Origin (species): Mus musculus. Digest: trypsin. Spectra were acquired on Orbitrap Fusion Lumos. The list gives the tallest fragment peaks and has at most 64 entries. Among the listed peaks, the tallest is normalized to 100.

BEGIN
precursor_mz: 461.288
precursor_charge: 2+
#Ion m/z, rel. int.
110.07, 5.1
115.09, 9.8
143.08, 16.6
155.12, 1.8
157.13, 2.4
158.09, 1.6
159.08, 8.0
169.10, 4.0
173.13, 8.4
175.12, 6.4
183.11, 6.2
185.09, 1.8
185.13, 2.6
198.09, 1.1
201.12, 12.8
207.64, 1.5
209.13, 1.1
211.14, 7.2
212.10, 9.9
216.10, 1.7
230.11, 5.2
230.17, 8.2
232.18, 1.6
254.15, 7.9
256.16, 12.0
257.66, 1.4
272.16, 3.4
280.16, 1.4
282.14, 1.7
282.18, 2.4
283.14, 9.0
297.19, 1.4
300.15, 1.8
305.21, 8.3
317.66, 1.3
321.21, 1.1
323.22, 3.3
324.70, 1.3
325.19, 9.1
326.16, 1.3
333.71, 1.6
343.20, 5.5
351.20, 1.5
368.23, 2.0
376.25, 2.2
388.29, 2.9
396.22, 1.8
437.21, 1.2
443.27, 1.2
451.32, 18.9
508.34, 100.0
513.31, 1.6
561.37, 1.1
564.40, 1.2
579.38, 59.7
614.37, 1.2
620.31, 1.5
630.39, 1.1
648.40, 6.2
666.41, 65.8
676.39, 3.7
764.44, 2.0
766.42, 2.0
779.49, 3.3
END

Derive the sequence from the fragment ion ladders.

Given a precursor m/z of 461.288 and a charge of 2+, the neutral mass equals 920.561 Da.

y-ion ladder, read starting at the C-terminus, from H2O plus a proton (19.018):
y1 451.32: +432.30 = K(+304.21)
y2 508.34: +57.02 = G
y3 579.38: +71.04 = A
y4 666.41: +87.03 = S
y5 779.49: +113.08 = L/I
The whole peptide (MH+) lies 142.08 above the last y ion, matching maybe A + A

From a start of one proton (1.007), the b ions read from the N-terminal end:
b2 143.08: +142.07 = maybe A + A
b3 256.16: +113.08 = L/I
b4 343.20: +87.04 = S
End of the b ladder to MH+ - H2O: 560.36 = a gap, perhaps K(+304.21) + Q

These steps get as far as {142.07}LSAGK(tmtpro), leaving the gaps open. Read L as L or I.

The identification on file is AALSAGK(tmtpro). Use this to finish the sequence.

142.07 = AA (calculated 142.074)
Whole peptide: calculated 920.562 Da, measured 920.561.

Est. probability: 95%
Ions assigned: 508.34 (y2), 666.41 (y4), 579.38 (y3), 451.32 (y1), 143.08 (b2), 201.12 (internal LS), 256.16 (b3), 115.09 (a2), 325.19 (b4-H2O), 173.13 (internal LS-CO), 305.21 (intact tag), 159.08 (internal SA), 254.15 (internal ALS-H2O), 648.40 (y4-H2O), 183.11 (internal LS-H2O), 343.20 (b4), 272.16 (internal ALS), 779.49 (y5), 185.13 (internal AL), 157.13 (internal AL-CO), 396.22 (b5-H2O), 216.10 (internal SAG), 333.71 (y4++), 324.70 (y4-H2O++), 198.09 (internal SAG-H2O), 561.37 (y3-H2O)